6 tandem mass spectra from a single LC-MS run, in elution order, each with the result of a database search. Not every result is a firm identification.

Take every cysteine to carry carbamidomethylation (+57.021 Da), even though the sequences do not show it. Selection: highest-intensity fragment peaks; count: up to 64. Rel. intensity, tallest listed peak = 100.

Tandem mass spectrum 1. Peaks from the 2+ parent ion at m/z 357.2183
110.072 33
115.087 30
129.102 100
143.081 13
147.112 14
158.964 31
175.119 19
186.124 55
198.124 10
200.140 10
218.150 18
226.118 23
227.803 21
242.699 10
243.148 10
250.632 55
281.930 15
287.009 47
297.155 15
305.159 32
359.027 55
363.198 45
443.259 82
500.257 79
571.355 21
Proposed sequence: AAKPQAK
How sure: fairly confident, 95%
Next best: none
Formula: C31H56N10O9
Precursor error: -1.6 ppm
Matched intensity: 36%
Protein: Nucleolar and coiled-body phosphoprotein 1 (Nolc1, E9Q5C9)
Order not shown by the fragments: P4-Q5
Ion assignments:
110.072 33 ?
115.087 30 a2
129.102 100 y1-H2O
143.081 13 b2
147.112 14 y1
158.964 31 ?
175.119 19 ?
186.124 55 ?
198.124 10 ?
200.140 10 y2-H2O
218.150 18 y2
226.118 23 ?
227.803 21 ?
242.699 10 ?
243.148 10 ?
250.632 55 ?
281.930 15 ?
287.009 47 ?
297.155 15 int(PQA)
305.159 32 ?
359.027 55 ?
363.198 45 ?
443.259 82 y4
500.257 79 ?
571.355 21 y5

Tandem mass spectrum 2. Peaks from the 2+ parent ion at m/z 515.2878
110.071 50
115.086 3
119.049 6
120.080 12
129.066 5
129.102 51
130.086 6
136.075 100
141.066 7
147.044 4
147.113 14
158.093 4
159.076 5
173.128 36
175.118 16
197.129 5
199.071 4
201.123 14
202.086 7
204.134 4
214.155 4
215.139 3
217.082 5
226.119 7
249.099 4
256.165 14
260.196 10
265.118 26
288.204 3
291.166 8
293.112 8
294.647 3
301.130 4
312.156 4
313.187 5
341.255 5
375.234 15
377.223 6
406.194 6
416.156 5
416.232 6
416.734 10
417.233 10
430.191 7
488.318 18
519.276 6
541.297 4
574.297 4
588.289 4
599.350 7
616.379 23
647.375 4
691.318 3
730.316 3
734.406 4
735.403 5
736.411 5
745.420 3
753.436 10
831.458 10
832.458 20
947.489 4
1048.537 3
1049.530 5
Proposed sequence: KSPLDTVNR
How sure: leaning, 65%
Next best: DINAVAASLR - doubtful, 5%
Ion assignments, assuming the first:
110.071 50 ?
115.086 3 ?
119.049 6 ?
120.080 12 ?
129.066 5 ?
129.102 51 ?
130.086 6 ?
136.075 100 ?
141.066 7 ?
147.044 4 ?
147.113 14 ?
158.093 4 y1-NH3
159.076 5 ?
173.128 36 ?
175.118 16 y1
197.129 5 ?
199.071 4 ?
201.123 14 ?
202.086 7 ?
204.134 4 ?
214.155 4 ?
215.139 3 ?
217.082 5 ?
226.119 7 ?
249.099 4 ?
256.165 14 ?
260.196 10 ?
265.118 26 ?
288.204 3 ?
291.166 8 ?
293.112 8 ?
294.647 3 ?
301.130 4 ?
312.156 4 ?
313.187 5 b3
341.255 5 ?
375.234 15 ?
377.223 6 ?
406.194 6 ?
416.156 5 ?
416.232 6 ?
416.734 10 ?
417.233 10 ?
430.191 7 ?
488.318 18 ?
519.276 6 ?
541.297 4 b5
574.297 4 ?
588.289 4 ?
599.350 7 ?
616.379 23 ?
647.375 4 ?
691.318 3 ?
730.316 3 ?
734.406 4 ?
735.403 5 ?
736.411 5 ?
745.420 3 ?
753.436 10 ?
831.458 10 ?
832.458 20 ?
947.489 4 ?
1048.537 3 ?
1049.530 5 ?
Further peaks fit a co-eluting peptide: YESLTDPSKLDSGK (3+, m/z 513.92): y1 = 147.113, y2 = 204.134, y3 = 291.166, b2 = 293.112, y4 = 406.194, y5 = 519.276, y6 = 647.375, y7 = 734.406, y8 = 831.458

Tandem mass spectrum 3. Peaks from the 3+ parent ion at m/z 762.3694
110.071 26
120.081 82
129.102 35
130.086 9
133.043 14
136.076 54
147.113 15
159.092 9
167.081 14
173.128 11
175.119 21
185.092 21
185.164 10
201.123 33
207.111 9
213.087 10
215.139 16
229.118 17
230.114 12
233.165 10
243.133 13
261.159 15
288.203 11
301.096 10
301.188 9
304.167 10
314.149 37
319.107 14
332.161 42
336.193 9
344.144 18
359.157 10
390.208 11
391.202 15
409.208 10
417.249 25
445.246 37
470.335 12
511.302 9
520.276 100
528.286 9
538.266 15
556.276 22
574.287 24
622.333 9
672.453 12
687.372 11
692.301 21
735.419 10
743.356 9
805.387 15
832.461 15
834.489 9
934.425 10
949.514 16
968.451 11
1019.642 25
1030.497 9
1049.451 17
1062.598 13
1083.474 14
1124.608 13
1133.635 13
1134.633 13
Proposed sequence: KKPDITFMFQDEIEDCLR
How sure: fairly confident, 90%
Next best: none
Formula: C100H157N25O32S2
Precursor error: -0.2 ppm
Matched intensity: 19%
Protein: E3 UFM1-protein ligase 1 (Ufl1, Q8CCJ3)
Order not shown by the fragments: P3-Q10, E14-C16
Ion assignments:
110.071 26 ?
120.081 82 immonium F
129.102 35 b2++
130.086 9 ?
133.043 14 immonium C(cam)
136.076 54 ?
147.113 15 ?
159.092 9 ?
167.081 14 ?
173.128 11 ?
175.119 21 y1
185.092 21 ?
185.164 10 ?
201.123 33 ?
207.111 9 ?
213.087 10 ?
215.139 16 ?
229.118 17 ?
230.114 12 ?
233.165 10 ?
243.133 13 ?
261.159 15 ?
288.203 11 y2
301.096 10 ?
301.188 9 ?
304.167 10 ?
314.149 37 ?
319.107 14 ?
332.161 42 ?
336.193 9 ?
344.144 18 ?
359.157 10 ?
390.208 11 ?
391.202 15 ?
409.208 10 ?
417.249 25 ?
445.246 37 ?
470.335 12 ?
511.302 9 ?
520.276 100 ?
528.286 9 ?
538.266 15 ?
556.276 22 ?
574.287 24 ?
622.333 9 ?
672.453 12 ?
687.372 11 ?
692.301 21 y5
735.419 10 ?
743.356 9 ?
805.387 15 y6
832.461 15 ?
834.489 9 ?
934.425 10 y7
949.514 16 ?
968.451 11 ?
1019.642 25 ?
1030.497 9 ?
1049.451 17 y8
1062.598 13 ?
1083.474 14 ?
1124.608 13 ?
1133.635 13 ?
1134.633 13 ?

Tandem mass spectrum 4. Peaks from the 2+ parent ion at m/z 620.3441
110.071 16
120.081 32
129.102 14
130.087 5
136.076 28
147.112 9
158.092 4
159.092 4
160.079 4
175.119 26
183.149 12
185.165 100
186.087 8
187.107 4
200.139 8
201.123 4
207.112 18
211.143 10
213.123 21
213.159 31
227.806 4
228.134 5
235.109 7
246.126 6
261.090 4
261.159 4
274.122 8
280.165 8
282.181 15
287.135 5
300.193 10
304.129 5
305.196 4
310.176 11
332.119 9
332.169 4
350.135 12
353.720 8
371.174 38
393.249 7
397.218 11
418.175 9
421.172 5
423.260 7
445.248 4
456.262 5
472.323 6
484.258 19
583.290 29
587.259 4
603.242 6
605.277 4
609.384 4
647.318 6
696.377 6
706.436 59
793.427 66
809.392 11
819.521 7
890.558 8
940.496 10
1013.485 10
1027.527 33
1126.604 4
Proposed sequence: LVSFPICIYK
How sure: confident, 99%
Next best: none
Formula: C60H94N12O14S
Precursor error: +0.3 ppm
Matched intensity: 63%
Protein: Leucine-rich repeat-containing protein 20 (Lrrc20, Q8CI70)
Order not shown by the fragments: none
Ion assignments:
110.071 16 ?
120.081 32 immonium F
129.102 14 y1-H2O
130.087 5 y1-NH3
136.076 28 immonium Y
147.112 9 y1
158.092 4 ?
159.092 4 ?
160.079 4 ?
175.119 26 ?
183.149 12 int(PI-CO)
185.165 100 a2
186.087 8 ?
187.107 4 int(VS)
200.139 8 ?
201.123 4 ?
207.112 18 int(SF-CO)
211.143 10 int(PI)
213.123 21 ?
213.159 31 b2
227.806 4 ?
228.134 5 ?
235.109 7 int(SF)
246.126 6 int(IC-CO)
261.090 4 ?
261.159 4 ?
274.122 8 int(IC)
280.165 8 ?
282.181 15 b3-H2O
287.135 5 ?
300.193 10 b3
304.129 5 ?
305.196 4 ?
310.176 11 y2
332.119 9 ?
332.169 4 ?
350.135 12 ?
353.720 8 ?
371.174 38 int(PIC)
393.249 7 ?
397.218 11 y6++
418.175 9 ?
421.172 5 ?
423.260 7 y3
445.248 4 ?
456.262 5 ?
472.323 6 ?
484.258 19 int(PICI)
583.290 29 y4
587.259 4 ?
603.242 6 ?
605.277 4 ?
609.384 4 ?
647.318 6 int(PICIY)
696.377 6 y5
706.436 59 ?
793.427 66 y6
809.392 11 ?
819.521 7 ?
890.558 8 ?
940.496 10 y7
1013.485 10 ?
1027.527 33 y8
1126.604 4 y9

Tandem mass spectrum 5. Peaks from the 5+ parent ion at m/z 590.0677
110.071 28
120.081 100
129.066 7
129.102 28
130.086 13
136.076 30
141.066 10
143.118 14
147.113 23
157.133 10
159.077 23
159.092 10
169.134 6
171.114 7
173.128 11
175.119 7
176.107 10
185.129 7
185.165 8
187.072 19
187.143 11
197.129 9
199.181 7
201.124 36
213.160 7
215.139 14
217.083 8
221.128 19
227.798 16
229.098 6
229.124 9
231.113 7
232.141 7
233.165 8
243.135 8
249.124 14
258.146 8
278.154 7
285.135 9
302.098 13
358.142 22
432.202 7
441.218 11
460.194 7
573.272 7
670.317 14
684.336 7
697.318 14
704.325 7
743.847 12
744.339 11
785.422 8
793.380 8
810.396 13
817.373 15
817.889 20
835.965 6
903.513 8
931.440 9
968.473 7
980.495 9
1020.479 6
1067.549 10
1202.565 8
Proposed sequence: FTFTDSEADADIFFHFSHFKDYMK
How sure: fairly confident, 90%
Next best: none
Formula: C139H184N30O40S
Precursor error: +0.5 ppm
Matched intensity: 44%
Protein: Tubulin--tyrosine ligase-like protein 12 (Ttll12, Q3UDE2)
Order not shown by the fragments: F1-T2, F3-A10, D11-I12, F16-S17, H18-F19, K20-D21
Ion assignments:
110.071 28 immonium H
120.081 100 immonium F
129.066 7 ?
129.102 28 y1-H2O
130.086 13 y1-NH3
136.076 30 immonium Y
141.066 10 ?
143.118 14 ?
147.113 23 y1
157.133 10 ?
159.077 23 ?
159.092 10 ?
169.134 6 ?
171.114 7 ?
173.128 11 ?
175.119 7 ?
176.107 10 ?
185.129 7 ?
185.165 8 ?
187.072 19 ?
187.143 11 ?
197.129 9 ?
199.181 7 ?
201.124 36 ?
213.160 7 ?
215.139 14 ?
217.083 8 ?
221.128 19 a2
227.798 16 ?
229.098 6 ?
229.124 9 ?
231.113 7 b2-H2O
232.141 7 ?
233.165 8 ?
243.135 8 ?
249.124 14 b2
258.146 8 ?
278.154 7 y2
285.135 9 ?
302.098 13 int(DAD)
358.142 22 ?
432.202 7 int(FFH)
441.218 11 y3
460.194 7 ?
573.272 7 ?
670.317 14 y10++
684.336 7 y5
697.318 14 ?
704.325 7 ?
743.847 12 y11++
744.339 11 ?
785.422 8 ?
793.380 8 ?
810.396 13 ?
817.373 15 y12++
817.889 20 ?
835.965 6 ?
903.513 8 ?
931.440 9 y14++
968.473 7 y7
980.495 9 ?
1020.479 6 ?
1067.549 10 ?
1202.565 8 y9

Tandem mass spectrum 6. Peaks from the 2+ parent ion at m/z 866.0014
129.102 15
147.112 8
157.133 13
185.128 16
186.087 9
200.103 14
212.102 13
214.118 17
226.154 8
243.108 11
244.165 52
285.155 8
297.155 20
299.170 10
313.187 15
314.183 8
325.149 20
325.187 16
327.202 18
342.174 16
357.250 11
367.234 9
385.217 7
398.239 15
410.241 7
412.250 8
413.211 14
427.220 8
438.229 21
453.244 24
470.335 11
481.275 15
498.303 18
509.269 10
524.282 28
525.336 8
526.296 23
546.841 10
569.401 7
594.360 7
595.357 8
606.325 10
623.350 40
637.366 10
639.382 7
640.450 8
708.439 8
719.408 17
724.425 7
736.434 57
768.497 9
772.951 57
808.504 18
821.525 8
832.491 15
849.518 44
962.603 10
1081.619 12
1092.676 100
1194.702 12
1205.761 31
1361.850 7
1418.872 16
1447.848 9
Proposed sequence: VSPPGVLCLPVLNIPR
How sure: fairly confident, 90%
Next best: none
Formula: C79H135N21O20S
Precursor error: -1.8 ppm
Matched intensity: 11%
Protein: Protein prune homolog 2 (Prune2, Q52KR3)
Order not shown by the fragments: V1-S2, P4-V6, C8-L9, P10-R16
Ion assignments:
129.102 15 ?
147.112 8 ?
157.133 13 ?
185.128 16 ?
186.087 9 ?
200.103 14 ?
212.102 13 ?
214.118 17 ?
226.154 8 ?
243.108 11 ?
244.165 52 ?
285.155 8 ?
297.155 20 ?
299.170 10 ?
313.187 15 ?
314.183 8 ?
325.149 20 ?
325.187 16 ?
327.202 18 ?
342.174 16 ?
357.250 11 ?
367.234 9 ?
385.217 7 ?
398.239 15 ?
410.241 7 ?
412.250 8 ?
413.211 14 ?
427.220 8 ?
438.229 21 ?
453.244 24 ?
470.335 11 ?
481.275 15 ?
498.303 18 ?
509.269 10 ?
524.282 28 ?
525.336 8 ?
526.296 23 ?
546.841 10 ?
569.401 7 ?
594.360 7 ?
595.357 8 y5-NH3
606.325 10 ?
623.350 40 ?
637.366 10 ?
639.382 7 ?
640.450 8 ?
708.439 8 ?
719.408 17 ?
724.425 7 y13++
736.434 57 ?
768.497 9 ?
772.951 57 y14++
808.504 18 y7
821.525 8 ?
832.491 15 ?
849.518 44 ?
962.603 10 ?
1081.619 12 y9
1092.676 100 ?
1194.702 12 y10
1205.761 31 ?
1361.850 7 ?
1418.872 16 ?
1447.848 9 y13

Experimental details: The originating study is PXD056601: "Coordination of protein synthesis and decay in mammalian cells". Species sampled: Mus musculus. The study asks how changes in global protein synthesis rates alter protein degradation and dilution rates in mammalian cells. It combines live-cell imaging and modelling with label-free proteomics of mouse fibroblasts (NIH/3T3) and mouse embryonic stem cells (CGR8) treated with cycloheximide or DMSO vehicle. Digested with trypsin. Mass spectrometer Orbitrap Exploris 480, fragmentation HCD.